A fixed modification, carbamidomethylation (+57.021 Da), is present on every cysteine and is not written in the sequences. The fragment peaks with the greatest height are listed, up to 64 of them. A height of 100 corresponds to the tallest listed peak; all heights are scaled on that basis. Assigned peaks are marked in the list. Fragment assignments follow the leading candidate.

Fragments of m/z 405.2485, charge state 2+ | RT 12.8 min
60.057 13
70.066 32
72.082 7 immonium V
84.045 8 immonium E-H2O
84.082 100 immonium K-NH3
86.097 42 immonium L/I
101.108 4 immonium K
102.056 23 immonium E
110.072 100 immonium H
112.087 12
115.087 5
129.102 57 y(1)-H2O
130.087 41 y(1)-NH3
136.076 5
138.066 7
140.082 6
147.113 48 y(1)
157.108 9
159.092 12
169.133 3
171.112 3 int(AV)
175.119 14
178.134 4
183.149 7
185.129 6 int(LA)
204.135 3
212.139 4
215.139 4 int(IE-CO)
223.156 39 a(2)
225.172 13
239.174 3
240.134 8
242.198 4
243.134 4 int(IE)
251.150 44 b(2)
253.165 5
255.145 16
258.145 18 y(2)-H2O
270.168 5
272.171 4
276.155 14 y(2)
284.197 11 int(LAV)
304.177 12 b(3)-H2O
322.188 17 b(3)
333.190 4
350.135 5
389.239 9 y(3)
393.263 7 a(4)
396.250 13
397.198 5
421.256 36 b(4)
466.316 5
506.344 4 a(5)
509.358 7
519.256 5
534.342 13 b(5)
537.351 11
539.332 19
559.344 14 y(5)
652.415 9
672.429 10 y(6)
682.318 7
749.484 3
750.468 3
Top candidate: HLAVIEK (very strong)
Modified residues: none
Calculated mass: 808.4807 Da
Mass error: +2.2 ppm
Cleavages seen: 6 of 6
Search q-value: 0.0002
Likely also present: RLPVAPR, 2+, precursor 404.76. Ions: 175.119: y(1); 272.171: y(2); 466.316: b(4); 537.351: b(5); 539.332: y(5); 652.415: y(6)

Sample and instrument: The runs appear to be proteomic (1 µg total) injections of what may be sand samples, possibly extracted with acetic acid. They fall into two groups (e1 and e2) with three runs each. The digest was prepared with trypsin. Method used for fragmentation: HCD.